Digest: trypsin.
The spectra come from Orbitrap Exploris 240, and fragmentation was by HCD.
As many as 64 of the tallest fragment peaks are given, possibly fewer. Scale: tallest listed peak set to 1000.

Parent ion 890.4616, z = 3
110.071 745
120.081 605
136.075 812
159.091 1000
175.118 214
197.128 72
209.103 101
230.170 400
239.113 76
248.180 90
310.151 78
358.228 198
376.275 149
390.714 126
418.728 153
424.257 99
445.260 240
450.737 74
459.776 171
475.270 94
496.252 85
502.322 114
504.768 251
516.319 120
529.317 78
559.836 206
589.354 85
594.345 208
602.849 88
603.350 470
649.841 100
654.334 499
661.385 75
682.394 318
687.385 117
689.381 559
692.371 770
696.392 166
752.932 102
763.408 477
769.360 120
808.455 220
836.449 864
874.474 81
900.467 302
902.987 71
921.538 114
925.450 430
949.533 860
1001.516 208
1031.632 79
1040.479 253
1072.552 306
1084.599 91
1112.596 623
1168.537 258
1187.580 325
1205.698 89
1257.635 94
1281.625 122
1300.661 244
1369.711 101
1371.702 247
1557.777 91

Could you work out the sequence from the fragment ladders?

The precursor sits at m/z 890.4616 with charge 3+, so the neutral mass is 2668.363 Da.

y fragments, read from the C-terminus, starting with one water and one proton (19.018):
y1 175.118: +156.100 = R
y 496.252: +321.134 = an open gap
y 692.371: +196.119 = a gap that could be P + V
y 763.408: +71.037 = A
y 900.467: +137.059 = H
y 1001.516: +101.049 = T
y 1072.552: +71.036 = A
y 1187.580: +115.028 = D
y 1300.661: +113.081 = L/I
y 1371.702: +71.041 = A
y 1557.777: +186.075 = W
Going from the last y ion to the whole peptide (MH+): 1111.59 = an open gap

b series from the N-terminal end, starting value H+ (1.007):
b1 358.228: +357.221 = Q with the terminal +229.16
b2 445.260: +87.032 = S
b4 689.381: +244.121 = a gap that could be F + P, or L/I + M
b5 836.449: +147.068 = F
b6 949.533: +113.084 = L/I
b7 1112.596: +163.063 = Y
b9 1369.711: +257.115 = a gap that could be A + W, or E + Q

Putting the steps together: [+229.1629]-QS<244.121>FLYWALDATHA<196.119><321.134>R. This is not a full sequence. L stands for leucine or isoleucine, which have the same mass.

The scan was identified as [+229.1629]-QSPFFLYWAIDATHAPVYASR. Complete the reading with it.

244.121 = PF (calculated 244.121)
196.119 = PV (calculated 196.121)
321.134 = YAS (calculated 321.132)
The whole peptide comes to 2668.364 Da, against 2668.363 measured.

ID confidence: 0.99
Peak labels: {"imm(H)": 110.071, "imm(F)": 120.081, "imm(Y)": 136.075, "imm(W)": 159.091, "y(1)": 175.118, "internal PV": 197.128, "internal HA": 209.103, "cleaved tag": 230.170, "internal TH": 239.113, "internal ATH": 310.151, "b(1)": 358.228, "b(2)": 445.260, "y(8)(2+)": 450.737, "y(4)": 496.252, "a(4)": 661.385, "b(4)": 689.381, "y(6)": 692.371, "y(7)": 763.408, "a(5)": 808.455, "b(5)": 836.449, "y(8)": 900.467, "a(6)": 921.538, "b(6)": 949.533, "y(9)": 1001.516, "y(10)": 1072.552, "a(7)": 1084.599, "b(7)": 1112.596, "y(11)": 1187.580, "y(12)": 1300.661, "b(9)": 1369.711, "y(13)": 1371.702, "y(14)": 1557.777}